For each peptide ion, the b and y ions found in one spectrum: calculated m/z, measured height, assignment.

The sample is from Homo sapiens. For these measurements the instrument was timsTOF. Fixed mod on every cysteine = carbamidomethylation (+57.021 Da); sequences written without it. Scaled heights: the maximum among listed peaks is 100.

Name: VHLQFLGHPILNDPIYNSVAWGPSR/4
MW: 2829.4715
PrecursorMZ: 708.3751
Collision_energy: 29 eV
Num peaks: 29
337.1745 71 y6(2+)
350.2187 26 b3
359.2037 49 y3
416.2252 30 y4
430.2247 52 y8(2+)
478.2773 31 b4
568.7778 43 y10(2+)
571.8271 29 b10(2+)
602.3045 60 y5
625.3456 20 b5
673.3416 100 y6
685.3906 31 b12(2+)
738.4297 34 b6
742.9041 67 b13(2+)
772.4100 37 y7
791.4305 84 b14(2+)
795.4512 18 b7
847.9725 38 b15(2+)
859.4421 48 y8
929.5042 14 b16(2+)
932.5101 27 b8
973.4850 13 y9
986.5256 35 b17(2+)
1030.0416 31 b18(2+)
1079.5758 40 b19(2+)
1115.0944 27 b20(2+)
1136.5483 14 y10
1369.7739 15 b12
1484.8009 18 b13

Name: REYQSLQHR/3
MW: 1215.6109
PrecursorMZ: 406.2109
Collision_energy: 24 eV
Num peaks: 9
286.1510 43 b2
440.2365 50 y3
449.2143 43 b3
466.2408 45 y7(2+)
553.3205 36 y4
577.2729 20 b4
640.3525 16 y5
664.3049 100 b5
777.3890 49 b6

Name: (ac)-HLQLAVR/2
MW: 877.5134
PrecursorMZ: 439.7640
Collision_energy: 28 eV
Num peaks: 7
293.1608 53 b2
345.2245 37 y3
421.2194 39 b3
458.3085 78 y4
586.3671 19 y5
699.4512 100 y6
704.4090 21 b6

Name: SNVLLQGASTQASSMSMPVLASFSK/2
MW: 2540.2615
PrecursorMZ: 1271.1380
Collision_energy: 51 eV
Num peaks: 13
468.2453 100 y4
527.3188 53 b5
539.2824 35 y5
652.3665 27 y6
655.3774 22 b6
783.4359 32 b8
848.4876 40 y8
979.5281 25 y9
1066.5602 59 y10
1170.6113 37 b12
1284.6327 34 y12
1344.6754 49 b14
1371.6647 50 y13

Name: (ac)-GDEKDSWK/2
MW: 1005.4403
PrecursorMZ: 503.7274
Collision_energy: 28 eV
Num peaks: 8
344.1089 100 b3
420.2242 31 y3
535.2511 79 y4
587.2308 28 b5
663.3461 79 y5
674.2628 52 b6
792.3887 66 y6
907.4156 38 y7

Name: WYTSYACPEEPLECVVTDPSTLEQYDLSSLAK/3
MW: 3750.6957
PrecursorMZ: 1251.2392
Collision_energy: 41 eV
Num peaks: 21
418.2660 47 y4
451.1976 33 b3
538.2296 63 b4
618.3821 23 y6
701.2930 79 b5
772.3301 48 b6
776.3987 100 y14(2+)
833.9122 50 y15(2+)
884.4360 72 y16(2+)
896.4724 35 y8
932.3607 62 b7
933.9702 48 y17(2+)
1024.5310 21 y9
1063.5198 38 y19(2+)
1153.5735 20 y10
1233.1095 37 y22(2+)
1287.4987 35 b10
1297.6307 33 y23(2+)
1410.6785 63 y25(2+)
1497.6355 28 b12
1551.7900 47 y14

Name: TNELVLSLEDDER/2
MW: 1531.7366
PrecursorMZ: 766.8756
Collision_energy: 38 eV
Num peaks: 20
216.0979 15 b2
304.1616 25 y2
345.1405 27 b3
419.1885 22 y3
458.2245 86 b4
534.2155 15 y4
557.2930 23 b5
663.2580 11 y5
670.3770 8 b6
757.4091 13 b7
776.3421 11 y6
863.3741 100 y7
870.4931 14 b8
976.4582 23 y8
1075.5266 19 y9
1114.5626 7 b10
1188.6107 5 y10
1229.5896 7 b11
1317.6532 6 y11
1431.6962 5 y12

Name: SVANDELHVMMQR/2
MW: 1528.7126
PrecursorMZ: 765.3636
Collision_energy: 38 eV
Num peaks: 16
303.1775 95 y2
434.2180 100 y3
487.2147 56 b5
565.2585 34 y4
616.2573 99 b6
664.3269 64 y5
729.3414 59 b7
801.3858 54 y6
866.4003 68 b8
914.4699 77 y7
965.4687 64 b9
1043.5125 69 y8
1096.5092 56 b10
1158.5394 95 y9
1272.5824 67 y10
1343.6195 58 y11

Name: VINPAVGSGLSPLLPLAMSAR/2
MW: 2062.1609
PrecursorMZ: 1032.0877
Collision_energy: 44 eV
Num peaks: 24
327.2027 44 b3
333.1881 41 y3
464.2286 31 y4
495.2926 28 b5
535.2657 53 y5
594.3610 82 b6
648.3497 19 y6
651.3824 31 b7
738.4145 55 b8
745.4025 100 y7
795.4359 36 b9
858.4866 19 y8
908.5200 37 b10
971.5707 26 y9
995.5520 31 b11
1068.6234 55 y10
1155.6554 15 y11
1205.6888 36 b13
1268.7395 47 y12
1318.7729 23 b14
1325.7610 17 y13
1412.7930 13 y14
1469.8145 18 y15
1568.8829 26 y16

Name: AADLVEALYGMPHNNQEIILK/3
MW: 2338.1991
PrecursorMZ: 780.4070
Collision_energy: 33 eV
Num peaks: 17
258.1085 71 b3
371.1925 44 b4
470.2609 60 b5
599.3035 29 b6
603.3355 23 y10(2+)
668.8557 25 y11(2+)
670.3406 43 b7
697.3665 66 y12(2+)
778.8981 100 y13(2+)
835.4402 67 y14(2+)
870.9587 37 y15(2+)
935.4800 40 y16(2+)
946.4880 48 b9
985.0142 62 y17(2+)
1003.5095 29 b10
1040.5121 36 b19(2+)
1556.7889 35 y13

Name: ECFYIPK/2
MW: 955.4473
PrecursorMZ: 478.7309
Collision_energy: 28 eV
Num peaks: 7
244.1656 100 y2
290.0805 35 b2
357.2496 55 y3
437.1489 18 b3
520.3130 36 y4
600.2123 29 b4
667.3813 91 y5

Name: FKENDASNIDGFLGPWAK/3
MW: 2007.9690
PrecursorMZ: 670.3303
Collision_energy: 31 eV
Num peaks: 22
336.1974 25 y6(2+)
353.1638 37 b6(2+)
404.2292 24 y3
405.2133 18 b3
501.2820 12 y4
558.3035 100 y5
567.7567 36 b10(2+)
596.2675 47 b11(2+)
634.2831 13 b5
671.3875 31 y6
705.3203 19 b6
726.3437 26 b13(2+)
792.3522 12 b7
818.4559 17 y7
875.4774 54 y8
906.3952 11 b8
990.5043 35 y9
1019.4792 12 b9
1103.5884 21 y10
1134.5062 13 b10
1191.5277 7 b11
1217.6313 9 y11